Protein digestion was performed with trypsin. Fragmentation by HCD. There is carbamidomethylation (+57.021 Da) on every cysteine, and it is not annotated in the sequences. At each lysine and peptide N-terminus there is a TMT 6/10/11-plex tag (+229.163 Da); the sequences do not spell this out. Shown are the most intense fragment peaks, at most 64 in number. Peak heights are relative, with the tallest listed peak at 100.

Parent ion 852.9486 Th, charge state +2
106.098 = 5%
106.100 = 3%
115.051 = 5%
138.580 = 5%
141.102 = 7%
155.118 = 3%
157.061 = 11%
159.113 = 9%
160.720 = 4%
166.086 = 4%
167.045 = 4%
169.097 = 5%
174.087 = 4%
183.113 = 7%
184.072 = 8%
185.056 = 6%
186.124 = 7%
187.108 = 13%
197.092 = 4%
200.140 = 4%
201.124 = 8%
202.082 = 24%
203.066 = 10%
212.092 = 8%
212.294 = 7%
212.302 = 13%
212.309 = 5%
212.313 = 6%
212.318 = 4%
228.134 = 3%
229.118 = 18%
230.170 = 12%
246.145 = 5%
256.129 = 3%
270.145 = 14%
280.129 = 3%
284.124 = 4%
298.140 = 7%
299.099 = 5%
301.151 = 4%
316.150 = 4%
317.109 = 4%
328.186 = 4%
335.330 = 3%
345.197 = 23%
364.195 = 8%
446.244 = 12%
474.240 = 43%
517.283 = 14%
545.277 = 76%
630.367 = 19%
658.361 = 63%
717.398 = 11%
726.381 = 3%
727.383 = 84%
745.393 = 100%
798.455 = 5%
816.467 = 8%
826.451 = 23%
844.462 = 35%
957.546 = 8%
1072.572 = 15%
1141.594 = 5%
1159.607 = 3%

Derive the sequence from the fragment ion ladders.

In neutral form, the 2+ precursor at m/z 852.9486 has a mass of 1703.883 Da.

b series, N-terminal end first, starting from the mass of a proton (1.007):
b1 345.197: +344.190 = D with the terminal +229.16
b2 474.240: +129.043 = E
b3 545.277: +71.037 = A
b4 658.361: +113.084 = L/I
b5 745.393: +87.032 = S
b6 844.462: +99.069 = V
b7 957.546: +113.084 = L/I
b8 1072.572: +115.026 = D
b9 1159.607: +87.035 = S
Subtract the last b ion from the whole peptide (MH+, less water): 527.27 = residues left unassigned

Combined: DEALSVLDS(527.27 Da). These steps give only the mass of each gap. Any L could be I.

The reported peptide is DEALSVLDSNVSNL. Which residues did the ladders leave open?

527.27 = NVSNL (calculated 527.270)
Its calculated mass is 1703.878 Da, and the precursor gives 1703.883.

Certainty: 99%
Ion assignments: 159.113 is internal SV-CO, 169.097 is internal SV-H2O, 174.087 is internal SN-CO, 183.113 is internal LS-H2O, 184.072 is internal SN-H2O, 185.056 is internal DS-H2O, 187.108 is internal SV, 201.124 is internal LS, 202.082 is internal SN, 203.066 is internal DS, 228.134 is y_2-H2O, 229.118 is y_2-NH3, 230.170 is whole tag, 246.145 is y_2, 299.099 is internal DSN-H2O, 301.151 is internal SNV, 316.150 is y_3-NH3, 317.109 is internal DSN, 328.186 is internal VLD, 345.197 is b_1, 446.244 is a_2, 474.240 is b_2, 517.283 is a_3, 545.277 is b_3, 630.367 is a_4, 658.361 is b_4, 717.398 is a_5, 727.383 is b_5-H2O, 745.393 is b_5, 816.467 is a_6, 826.451 is b_6-H2O, 844.462 is b_6, 957.546 is b_7, 1072.572 is b_8, 1141.594 is b_9-H2O, 1159.607 is b_9